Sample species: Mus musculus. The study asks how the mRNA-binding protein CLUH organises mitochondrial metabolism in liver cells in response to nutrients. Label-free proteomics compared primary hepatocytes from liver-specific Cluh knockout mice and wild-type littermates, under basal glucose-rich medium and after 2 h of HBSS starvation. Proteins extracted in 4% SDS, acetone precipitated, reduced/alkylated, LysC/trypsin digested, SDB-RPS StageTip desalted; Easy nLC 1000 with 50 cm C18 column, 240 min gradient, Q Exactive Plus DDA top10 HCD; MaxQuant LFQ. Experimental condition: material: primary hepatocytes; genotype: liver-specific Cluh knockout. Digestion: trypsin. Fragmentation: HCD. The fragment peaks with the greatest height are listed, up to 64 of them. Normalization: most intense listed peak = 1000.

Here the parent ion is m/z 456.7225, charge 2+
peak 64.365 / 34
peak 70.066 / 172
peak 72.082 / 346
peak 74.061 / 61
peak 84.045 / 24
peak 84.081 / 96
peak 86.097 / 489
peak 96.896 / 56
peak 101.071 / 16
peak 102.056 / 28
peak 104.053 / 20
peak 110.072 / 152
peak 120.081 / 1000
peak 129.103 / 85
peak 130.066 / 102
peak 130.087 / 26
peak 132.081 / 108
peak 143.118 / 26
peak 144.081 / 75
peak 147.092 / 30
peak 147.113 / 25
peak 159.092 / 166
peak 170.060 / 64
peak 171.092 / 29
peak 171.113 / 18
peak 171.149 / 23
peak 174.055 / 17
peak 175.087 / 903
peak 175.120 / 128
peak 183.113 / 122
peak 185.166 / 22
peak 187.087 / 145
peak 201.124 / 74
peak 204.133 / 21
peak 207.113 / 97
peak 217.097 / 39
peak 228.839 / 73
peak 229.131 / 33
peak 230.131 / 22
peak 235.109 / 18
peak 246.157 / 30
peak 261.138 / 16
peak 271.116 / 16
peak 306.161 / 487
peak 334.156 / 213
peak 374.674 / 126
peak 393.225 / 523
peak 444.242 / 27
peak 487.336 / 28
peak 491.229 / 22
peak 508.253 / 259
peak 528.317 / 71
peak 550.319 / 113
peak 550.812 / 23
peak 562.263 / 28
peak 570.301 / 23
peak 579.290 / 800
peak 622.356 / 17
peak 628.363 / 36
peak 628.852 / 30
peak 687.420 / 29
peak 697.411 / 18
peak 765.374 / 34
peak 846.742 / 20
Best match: FWAN[+0.9840]FAR (0.99)
PTMs: deamidation on N4
Molecular formula: C45H57N11O10
Explained intensity: 48%
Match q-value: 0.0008
Precursor neutral mass: 911.430 Da
Residues whose order the peaks leave open: none
Peak identities:
peak 64.365 / 34 ?
peak 70.066 / 172 ?
peak 72.082 / 346 ?
peak 74.061 / 61 ?
peak 84.045 / 24 ?
peak 84.081 / 96 ?
peak 86.097 / 489 ?
peak 96.896 / 56 ?
peak 101.071 / 16 ?
peak 102.056 / 28 ?
peak 104.053 / 20 ?
peak 110.072 / 152 ?
peak 120.081 / 1000 immonium F
peak 129.103 / 85 ?
peak 130.066 / 102 ?
peak 130.087 / 26 ?
peak 132.081 / 108 ?
peak 143.118 / 26 ?
peak 144.081 / 75 ?
peak 147.092 / 30 ?
peak 147.113 / 25 ?
peak 159.092 / 166 immonium W
peak 170.060 / 64 ?
peak 171.092 / 29 ?
peak 171.113 / 18 ?
peak 171.149 / 23 ?
peak 174.055 / 17 ?
peak 175.087 / 903 ?
peak 175.120 / 128 y_1+
peak 183.113 / 122 ?
peak 185.166 / 22 ?
peak 187.087 / 145 ?
peak 201.124 / 74 ?
peak 204.133 / 21 ?
peak 207.113 / 97 ?
peak 217.097 / 39 ?
peak 228.839 / 73 ?
peak 229.131 / 33 y_2-NH3+
peak 230.131 / 22 ?
peak 235.109 / 18 ?
peak 246.157 / 30 y_2+
peak 261.138 / 16 ?
peak 271.116 / 16 ?
peak 306.161 / 487 a_2+
peak 334.156 / 213 b_2+
peak 374.674 / 126 y_6-NH3++
peak 393.225 / 523 y_3+
peak 444.242 / 27 ?
peak 487.336 / 28 ?
peak 491.229 / 22 y_4-NH3+
peak 508.253 / 259 y_4+
peak 528.317 / 71 ?
peak 550.319 / 113 ?
peak 550.812 / 23 ?
peak 562.263 / 28 y_5-NH3+
peak 570.301 / 23 ?
peak 579.290 / 800 y_5+
peak 622.356 / 17 ?
peak 628.363 / 36 ?
peak 628.852 / 30 ?
peak 687.420 / 29 ?
peak 697.411 / 18 ?
peak 765.374 / 34 y_6+
peak 846.742 / 20 ?